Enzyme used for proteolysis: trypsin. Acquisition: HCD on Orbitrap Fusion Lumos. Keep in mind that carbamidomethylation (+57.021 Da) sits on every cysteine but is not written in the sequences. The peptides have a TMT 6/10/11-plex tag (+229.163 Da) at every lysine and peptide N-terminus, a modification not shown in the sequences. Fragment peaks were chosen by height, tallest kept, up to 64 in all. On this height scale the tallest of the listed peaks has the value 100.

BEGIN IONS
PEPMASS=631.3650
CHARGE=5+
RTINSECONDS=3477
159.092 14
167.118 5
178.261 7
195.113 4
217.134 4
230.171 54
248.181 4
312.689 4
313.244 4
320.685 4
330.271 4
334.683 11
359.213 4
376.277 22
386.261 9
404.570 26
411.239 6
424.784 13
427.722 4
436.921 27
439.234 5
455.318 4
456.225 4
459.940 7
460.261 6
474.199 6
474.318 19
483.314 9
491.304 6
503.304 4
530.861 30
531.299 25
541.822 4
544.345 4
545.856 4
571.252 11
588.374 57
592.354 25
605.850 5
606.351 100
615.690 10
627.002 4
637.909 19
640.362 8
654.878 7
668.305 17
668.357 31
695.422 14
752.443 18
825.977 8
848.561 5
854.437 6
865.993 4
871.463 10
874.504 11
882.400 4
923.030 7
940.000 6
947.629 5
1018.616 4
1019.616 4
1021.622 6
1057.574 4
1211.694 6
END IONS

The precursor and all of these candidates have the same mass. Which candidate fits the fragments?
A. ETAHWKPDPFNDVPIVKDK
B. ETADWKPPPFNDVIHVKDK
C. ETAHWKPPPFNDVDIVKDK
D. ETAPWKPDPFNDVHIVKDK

Candidate C, ETAHWKPPPFNDVDIVKDK. The b and y ions that match come to 21 for A, 10 for B, 29 for C and 11 for D.

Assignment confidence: 99%
What each peak is: 376.277 = y1 | 491.304 = y2 | 848.561 = y3 | 424.784 = y3^2 | 947.629 = y4 | 474.318 = y4^2 | 530.861 = y5^2 | 588.374 = y6^2 | 637.909 = y7^2 | 695.422 = y8^2 | 752.443 = y9^2 | 825.977 = y10^2 | 874.504 = y11^2 | 923.030 = y12^2 | 615.690 = y12^3 | 359.213 = b1 | 460.261 = b2 | 531.299 = b3 | 668.357 = b4 | 334.683 = b4^2 | 854.437 = b5 | 427.722 = b5^2 | 1211.694 = b6 | 606.351 = b6^2 | 404.570 = b6^3 | 654.878 = b7^2 | 436.921 = b7^3 | 940.000 = b12^2 | 627.002 = b12^3 | 865.993 = y11-NH3^2 | 503.304 = a3 | 640.362 = a4 | 167.118 = int PP-CO | 195.113 = int PP | 439.234 = int PPPF | 455.318 = int KP | 456.225 = int PPFN | 474.199 = int PFND | 544.345 = int WK | 571.252 = int PPFND | 668.305 = int PPPFND | 159.092 = imm. W | 230.171 = cleaved tag